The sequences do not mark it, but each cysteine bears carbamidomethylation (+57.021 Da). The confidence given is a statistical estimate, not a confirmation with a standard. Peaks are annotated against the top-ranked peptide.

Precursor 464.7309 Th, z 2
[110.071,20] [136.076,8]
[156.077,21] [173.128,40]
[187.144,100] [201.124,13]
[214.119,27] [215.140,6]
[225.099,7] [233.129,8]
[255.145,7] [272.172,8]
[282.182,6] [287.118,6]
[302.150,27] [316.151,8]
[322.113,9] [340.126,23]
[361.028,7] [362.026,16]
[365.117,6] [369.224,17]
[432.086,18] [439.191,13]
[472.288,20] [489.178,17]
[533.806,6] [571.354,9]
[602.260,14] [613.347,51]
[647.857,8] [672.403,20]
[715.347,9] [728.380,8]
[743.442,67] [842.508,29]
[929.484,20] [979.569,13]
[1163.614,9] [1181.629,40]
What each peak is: [(156.077, "y1"), (287.118, "y2"), (489.178, "y4"), (602.260, "y5"), (715.347, "y6"), (214.119, "b2"), (110.071, "immonium H")]
Match: VNILSDMH (prob. 90%)
Mass error: -1.2 ppm; Share of listed intensity explained: 15%; Bonds covered: 5 of 7; Protein match: RNA-binding protein FXR1 (FXR1, P51114); Measured neutral mass: 927.447 Da; Specificity: one end was not made by the enzyme

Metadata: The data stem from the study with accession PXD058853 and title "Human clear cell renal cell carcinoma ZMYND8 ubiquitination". Species of origin: Homo sapiens. Sample details: strain: HEK293T; material: cell lysate immunoprecipitate; genotype: overexpression of tagged ZMYND8, ubiquitin and SPOP. Proteolysis was carried out with trypsin. The data come from LTQ Orbitrap Elite. Note that fragments of known charge are reported as if singly charged.